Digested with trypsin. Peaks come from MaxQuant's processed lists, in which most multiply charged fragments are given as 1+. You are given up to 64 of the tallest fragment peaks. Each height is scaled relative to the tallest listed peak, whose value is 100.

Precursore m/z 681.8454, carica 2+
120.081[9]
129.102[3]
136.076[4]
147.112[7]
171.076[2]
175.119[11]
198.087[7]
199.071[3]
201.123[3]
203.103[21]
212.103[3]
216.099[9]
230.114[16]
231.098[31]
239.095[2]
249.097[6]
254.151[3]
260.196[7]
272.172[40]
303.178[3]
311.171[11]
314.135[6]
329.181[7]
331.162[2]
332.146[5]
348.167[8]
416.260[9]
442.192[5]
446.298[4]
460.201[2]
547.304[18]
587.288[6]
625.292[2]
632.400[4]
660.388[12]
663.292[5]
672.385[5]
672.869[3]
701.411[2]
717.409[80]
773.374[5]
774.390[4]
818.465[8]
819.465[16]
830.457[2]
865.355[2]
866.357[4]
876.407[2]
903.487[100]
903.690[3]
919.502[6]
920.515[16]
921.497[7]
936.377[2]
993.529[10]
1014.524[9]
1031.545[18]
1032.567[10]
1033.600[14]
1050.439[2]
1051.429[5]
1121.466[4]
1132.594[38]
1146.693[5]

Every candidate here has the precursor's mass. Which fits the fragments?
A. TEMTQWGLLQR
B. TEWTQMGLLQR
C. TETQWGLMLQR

Option C: TETQWGLMLQR. b and y ions matched in the spectrum: 5 for A, 6 for B and 12 for C.

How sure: high, 99%
Fragment annotation: 175.119 (y(1)+) | 303.178 (y(2)+) | 416.260 (y(3)+) | 547.304 (y(4)+) | 660.388 (y(5)+) | 717.409 (y(6)+) | 903.487 (y(7)+) | 1031.545 (y(8)+) | 1132.594 (y(9)+) | 231.098 (b(2)+) | 332.146 (b(3)+) | 460.201 (b(4)+) | 1014.524 (y(8)-NH3+) | 314.135 (b(3)-H2O+) | 442.192 (b(4)-H2O+) | 203.103 (a(2)+) | 212.103 (int TQ-H2O) | 230.114 (int TQ)